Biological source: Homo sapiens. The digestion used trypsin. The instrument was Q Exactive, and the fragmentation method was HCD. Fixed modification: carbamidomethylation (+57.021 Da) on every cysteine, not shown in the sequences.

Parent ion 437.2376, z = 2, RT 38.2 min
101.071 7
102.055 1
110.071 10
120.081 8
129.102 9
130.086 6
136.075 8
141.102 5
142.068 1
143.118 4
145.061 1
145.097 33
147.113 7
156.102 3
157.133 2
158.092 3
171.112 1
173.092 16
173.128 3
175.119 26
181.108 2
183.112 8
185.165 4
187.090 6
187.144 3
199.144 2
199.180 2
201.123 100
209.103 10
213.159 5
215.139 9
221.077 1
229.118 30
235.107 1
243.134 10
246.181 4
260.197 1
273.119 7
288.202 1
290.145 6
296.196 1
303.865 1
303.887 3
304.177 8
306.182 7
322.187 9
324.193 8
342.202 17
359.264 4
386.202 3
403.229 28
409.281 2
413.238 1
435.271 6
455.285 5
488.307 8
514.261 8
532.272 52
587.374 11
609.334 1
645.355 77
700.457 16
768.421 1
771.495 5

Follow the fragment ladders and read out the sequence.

The precursor appears at m/z 437.2376 with charge 2+; its neutral mass is 872.461 Da.

Start at 19.018 (water plus a proton) and follow the y series from the C-terminus:
y1 175.119: +156.101 = R
y2 290.145: +115.026 = D
y3 403.229: +113.084 = L/I
y4 532.272: +129.043 = E
y5 645.355: +113.083 = L/I
From: last y ion; to: whole peptide (MH+); difference: 228.11 = a mass that would fit D + L/I, or E + V, or M + P

b ladder (N-terminus first), start = proton (1.007):
b2 229.118: +228.111 = a mass that would fit D + L/I, or E + V, or M + P
b3 342.202: +113.084 = L/I

Reading, N- to C-terminus: [gap 228.111]LELDR (unresolved stretches are given as masses). Read L as L or I.

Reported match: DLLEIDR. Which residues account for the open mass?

228.111 Da is DL, whose residues add up to 228.111.
Whole peptide: calculated 872.460 Da, measured 872.461.

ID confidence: high, 95%
Assignments: 201.123 a2 | 645.355 y5 | 532.272 y4 | 229.118 b2 | 403.229 y3 | 175.119 y1 | 342.202 b3 | 243.134 int. LE | 215.139 int. LE-CO | 514.261 y4-H2O | 324.193 b3-H2O | 273.119 y2-NH3 | 290.145 y2 | 386.202 y3-NH3 | 158.092 y1-NH3 | 102.055 immonium E